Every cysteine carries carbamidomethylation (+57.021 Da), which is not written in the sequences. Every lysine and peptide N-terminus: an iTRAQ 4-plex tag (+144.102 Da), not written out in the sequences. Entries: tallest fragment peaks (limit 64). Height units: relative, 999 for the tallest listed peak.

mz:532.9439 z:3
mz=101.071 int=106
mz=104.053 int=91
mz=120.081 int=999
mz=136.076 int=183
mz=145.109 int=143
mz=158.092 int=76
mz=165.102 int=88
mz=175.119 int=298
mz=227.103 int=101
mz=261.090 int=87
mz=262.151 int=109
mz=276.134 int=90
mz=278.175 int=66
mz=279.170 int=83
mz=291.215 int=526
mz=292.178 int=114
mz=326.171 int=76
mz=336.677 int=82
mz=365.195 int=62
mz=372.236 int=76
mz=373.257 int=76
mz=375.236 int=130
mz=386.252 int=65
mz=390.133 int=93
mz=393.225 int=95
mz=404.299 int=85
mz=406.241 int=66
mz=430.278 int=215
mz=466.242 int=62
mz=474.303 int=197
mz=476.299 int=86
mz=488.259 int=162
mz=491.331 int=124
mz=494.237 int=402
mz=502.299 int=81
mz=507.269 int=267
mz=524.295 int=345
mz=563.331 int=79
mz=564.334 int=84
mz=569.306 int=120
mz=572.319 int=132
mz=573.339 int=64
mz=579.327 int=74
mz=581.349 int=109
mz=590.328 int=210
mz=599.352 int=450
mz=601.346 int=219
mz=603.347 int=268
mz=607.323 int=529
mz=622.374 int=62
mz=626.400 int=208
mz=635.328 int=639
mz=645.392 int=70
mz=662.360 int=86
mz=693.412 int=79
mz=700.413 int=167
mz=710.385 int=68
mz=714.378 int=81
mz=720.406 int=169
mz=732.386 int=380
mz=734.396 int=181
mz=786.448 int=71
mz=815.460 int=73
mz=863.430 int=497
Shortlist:
1. FTNQVMEEVLSR (0.99)
Bond coverage: 11 of 11; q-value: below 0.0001; Taxon: Mus musculus; Precursor neutral mass: 1595.810 Da; Order not shown by the fragments: none
Identified fragments:
101.07 → Imm-Q
104.05 → Imm-M
120.08 → Imm-F
145.11 → tag ion
158.09 → y1-NH3
175.12 → y1
262.15 → y2
292.18 → b1
375.24 → y3
390.13 → internal MEE
393.23 → b2
474.30 → y4
507.27 → b3
603.35 → y5
635.33 → b4
714.38 → y6-H2O
732.39 → y6
734.40 → b5
863.43 → y7

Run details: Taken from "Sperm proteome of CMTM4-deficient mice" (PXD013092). Species: Mus musculus. Sample conditions: material: sperm; itraq mix: Cmtm4 knockout and wild type. Proteolytic enzyme: trypsin. Recorded on Q Exactive.